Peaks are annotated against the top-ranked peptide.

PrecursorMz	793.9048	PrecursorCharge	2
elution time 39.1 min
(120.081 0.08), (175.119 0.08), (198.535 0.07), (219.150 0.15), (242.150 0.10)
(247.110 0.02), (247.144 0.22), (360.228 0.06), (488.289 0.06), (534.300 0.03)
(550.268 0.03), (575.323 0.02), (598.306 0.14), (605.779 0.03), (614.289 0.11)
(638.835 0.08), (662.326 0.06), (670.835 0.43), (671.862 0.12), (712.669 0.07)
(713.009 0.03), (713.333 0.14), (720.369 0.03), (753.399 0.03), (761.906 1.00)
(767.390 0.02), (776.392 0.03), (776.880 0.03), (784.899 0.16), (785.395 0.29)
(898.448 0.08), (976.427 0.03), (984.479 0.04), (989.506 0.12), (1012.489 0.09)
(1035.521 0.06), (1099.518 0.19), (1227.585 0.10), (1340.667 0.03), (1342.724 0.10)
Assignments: 761.91 is precursor-CH4SO²⁺, 670.84 is y_11²⁺, 785.40 is precursor-NH3²⁺, 247.14 is b_2, 1099.52 is y_9, 784.90 is precursor-H2O²⁺, 219.15 is a_2, 598.31 is y_4, 713.33 is y_5, 989.51 is b_9, 614.29 is y_10²⁺, 1227.59 is y_10, 242.15 is int LQ, 1012.49 is y_8, 638.84 is y_11-CH4SO²⁺, 175.12 is y_1, 120.08 is immonium F, 898.45 is y_7, 662.33 is y_11-NH3²⁺, 1035.52 is y_9-CH4SO, 360.23 is b_3, 488.29 is b_4, 1340.67 is y_11, 720.37 is y_12²⁺, 550.27 is y_9²⁺, 605.78 is y_10-NH3²⁺, 575.32 is b_5
Assignment: FVLQSNGKDYM[+15.9949]IR
Confidence in the match: 0.99
Modified residues: oxidation on M11 | Calculated mass: 1585.7923 Da | Backbone bonds with an ion: 9 of 12

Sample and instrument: Sample from Homo sapiens. Cleaved with trypsin. The data were collected using HCD fragmentation.